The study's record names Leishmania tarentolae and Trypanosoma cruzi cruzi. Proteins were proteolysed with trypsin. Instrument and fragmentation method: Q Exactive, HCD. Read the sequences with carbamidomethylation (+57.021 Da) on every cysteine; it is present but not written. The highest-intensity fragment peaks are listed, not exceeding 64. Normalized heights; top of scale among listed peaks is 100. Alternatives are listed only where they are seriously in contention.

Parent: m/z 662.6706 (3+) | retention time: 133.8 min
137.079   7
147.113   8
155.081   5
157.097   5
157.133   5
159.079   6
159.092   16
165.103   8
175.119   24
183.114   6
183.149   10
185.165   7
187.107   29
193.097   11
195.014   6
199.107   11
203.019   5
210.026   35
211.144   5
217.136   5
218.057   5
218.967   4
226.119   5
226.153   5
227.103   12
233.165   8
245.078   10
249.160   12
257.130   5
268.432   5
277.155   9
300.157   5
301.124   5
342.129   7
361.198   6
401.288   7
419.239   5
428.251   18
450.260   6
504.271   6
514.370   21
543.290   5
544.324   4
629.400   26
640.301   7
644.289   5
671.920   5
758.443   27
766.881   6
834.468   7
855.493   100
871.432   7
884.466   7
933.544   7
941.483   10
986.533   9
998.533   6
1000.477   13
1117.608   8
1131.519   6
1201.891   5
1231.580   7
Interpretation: LKDWNVDEMPEDLLLR
Confidence in the match: firm, 99%
Modified residues: none
Formula: C88H140N22O28S
Calculated monoisotopic mass: 1984.9928 Da
Precursor error: -1.4 ppm
Intensity explained: 49%
Bonds covered: 9 of 15
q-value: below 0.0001
Taxon: Leishmania tarentolae
Precursor neutral mass: 1984.990 Da
Order not fixed by the main ion series: L1-W4, N5-D7
Matched peaks: 159.092 W immonium, 175.119 y1, 199.107 int PE-CO, 227.103 int PE, 245.078 int DE, 342.129 int PED, 401.288 y3, 428.251 y7++, 514.370 y4, 543.290 b4, 629.400 y5, 758.443 y6, 855.493 y7, 871.432 b7, 986.533 y8, 1000.477 b8, 1131.519 b9